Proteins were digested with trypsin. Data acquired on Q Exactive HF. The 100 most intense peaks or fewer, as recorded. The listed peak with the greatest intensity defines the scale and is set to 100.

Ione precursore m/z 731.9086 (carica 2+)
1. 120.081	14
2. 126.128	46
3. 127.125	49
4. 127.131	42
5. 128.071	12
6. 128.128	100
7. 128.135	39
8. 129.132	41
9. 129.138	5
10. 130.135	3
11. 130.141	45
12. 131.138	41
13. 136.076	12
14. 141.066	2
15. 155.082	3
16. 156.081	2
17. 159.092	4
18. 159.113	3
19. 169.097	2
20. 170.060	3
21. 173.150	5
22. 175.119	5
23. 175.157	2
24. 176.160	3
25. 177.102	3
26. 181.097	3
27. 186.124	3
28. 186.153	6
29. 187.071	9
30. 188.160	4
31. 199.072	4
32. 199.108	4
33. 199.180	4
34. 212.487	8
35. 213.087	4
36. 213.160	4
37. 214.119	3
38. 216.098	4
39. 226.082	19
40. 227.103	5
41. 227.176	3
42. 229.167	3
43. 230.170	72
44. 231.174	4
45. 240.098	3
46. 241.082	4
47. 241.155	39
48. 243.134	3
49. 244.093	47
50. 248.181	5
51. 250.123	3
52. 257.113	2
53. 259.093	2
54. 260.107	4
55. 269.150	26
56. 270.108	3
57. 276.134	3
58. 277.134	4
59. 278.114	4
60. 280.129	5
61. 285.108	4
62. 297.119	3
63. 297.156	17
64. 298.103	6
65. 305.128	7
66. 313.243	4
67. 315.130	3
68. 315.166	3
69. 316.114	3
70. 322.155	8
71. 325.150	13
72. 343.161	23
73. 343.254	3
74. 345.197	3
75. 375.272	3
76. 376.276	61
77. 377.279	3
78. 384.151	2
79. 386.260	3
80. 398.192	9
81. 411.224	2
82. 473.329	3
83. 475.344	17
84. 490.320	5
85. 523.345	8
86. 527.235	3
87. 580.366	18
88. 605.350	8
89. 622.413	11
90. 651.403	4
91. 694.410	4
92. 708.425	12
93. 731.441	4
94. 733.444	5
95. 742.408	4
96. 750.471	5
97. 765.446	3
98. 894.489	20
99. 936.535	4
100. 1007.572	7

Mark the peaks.
120.081 imm(F) | 126.128 reporter ion | 127.125 reporter ion | 127.131 reporter ion | 128.128 reporter ion | 128.135 reporter ion | 129.132 reporter ion | 129.138 reporter ion | 130.135 reporter ion | 130.141 reporter ion | 131.138 reporter ion | 216.098 a2 | 226.082 b2-H2O | 230.170 whole tag | 231.174 whole tag isotope | 244.093 b2 | 276.134 internal AGF | 315.130 internal GEGA | 315.166 a3 | 325.150 b3-H2O | 343.161 b3 | 376.276 y1 | 377.279 y1 isotope | 523.345 y2 | 580.366 y3 | 651.403 y4 | 708.425 y5 | 894.489 y7 | 1007.572 y8

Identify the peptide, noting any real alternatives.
{"ENVLIGEGAGFK[TMT6plex]": "99%"}

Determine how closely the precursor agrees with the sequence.
Theory gives m/z 731.9088; the error is then -0.3 ppm.

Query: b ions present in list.
b2 and b3.

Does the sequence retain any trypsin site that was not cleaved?
It has none.